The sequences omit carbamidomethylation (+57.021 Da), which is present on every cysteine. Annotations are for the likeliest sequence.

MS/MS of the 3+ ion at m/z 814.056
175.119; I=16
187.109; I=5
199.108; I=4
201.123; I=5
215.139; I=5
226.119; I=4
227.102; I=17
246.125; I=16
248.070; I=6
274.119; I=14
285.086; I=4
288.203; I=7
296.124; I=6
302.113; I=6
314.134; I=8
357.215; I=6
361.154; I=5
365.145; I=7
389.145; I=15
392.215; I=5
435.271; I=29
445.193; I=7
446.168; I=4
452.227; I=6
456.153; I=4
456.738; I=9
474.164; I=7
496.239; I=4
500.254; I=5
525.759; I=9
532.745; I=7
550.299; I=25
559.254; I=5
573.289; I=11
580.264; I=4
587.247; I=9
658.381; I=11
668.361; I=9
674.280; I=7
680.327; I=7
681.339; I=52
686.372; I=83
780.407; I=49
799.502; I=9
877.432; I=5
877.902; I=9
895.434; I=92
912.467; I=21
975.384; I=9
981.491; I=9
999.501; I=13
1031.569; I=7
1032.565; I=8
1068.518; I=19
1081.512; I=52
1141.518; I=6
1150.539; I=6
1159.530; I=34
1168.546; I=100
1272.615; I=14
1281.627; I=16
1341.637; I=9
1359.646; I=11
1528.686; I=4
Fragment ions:
ion	m/z
y1 +R	175.119
y2 +L	288.203
y3 +F	435.271
y4 +D	550.299
y5 +M	681.339
y6 +V	780.407
y7 +D	895.434
y8 +W	1081.512
y9 +S	1168.546
y10 +I	1281.627
y12 +SC	1528.686
y14^2 +PE	877.902
b3 +KLD	357.215
b5 +SE	573.289
b6 +L	686.372
b7^2 +P	392.215
b8 +E	912.467
b8^2	456.738
b9 +S	999.501
b9^2	500.254
b10 +C	1159.530
b10^2	580.264
b11 +I	1272.615
b12 +S	1359.646
b12^2	680.327
y8-NH3^2	532.745
y9-H2O	1150.539
b6-H2O	668.361
b9-H2O	981.491
b10-H2O	1141.518
b12-H2O	1341.637
a6	658.381
PE-CO internal	199.108
IS internal	201.123
PE internal	227.102
SW-CO internal	246.125
SC internal	248.070
SW internal	274.119
PES-H2O internal	296.124
WD internal	302.113
PES internal	314.134
SCI internal	361.154
SWD internal	389.145
LDSE internal	445.193
PESC internal	474.164
PESCI internal	587.247
PESCIS internal	674.280
Ranking: {"KLDSELPESCISWDVMDFLR": "near certain, 99%"}
Explained intensity: 88%
Bonds covered: 16 of 19
Source protein: NADH dehydrogenase [ubiquinone] 1 alpha subcomplex subunit 10, mitochondrial (PSYICH_LOCUS6308, A0A9P0CRQ9)
Protein positions: 124-143
Taxon: Psylliodes chrysocephalus
Neutral mass: 2439.146 Da
Order not fixed by the main ion series: K1-D3, S4-E5

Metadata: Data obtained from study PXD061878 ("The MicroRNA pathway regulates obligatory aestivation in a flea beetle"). The sample analysed here came from Psylliodes chrysocephalus. Conditions of this sample: material: whole body, adult females (pool of 4). The protein sample was treated with trypsin for digestion. Tandem mass spectra were obtained on Q Exactive by means of HCD fragmentation.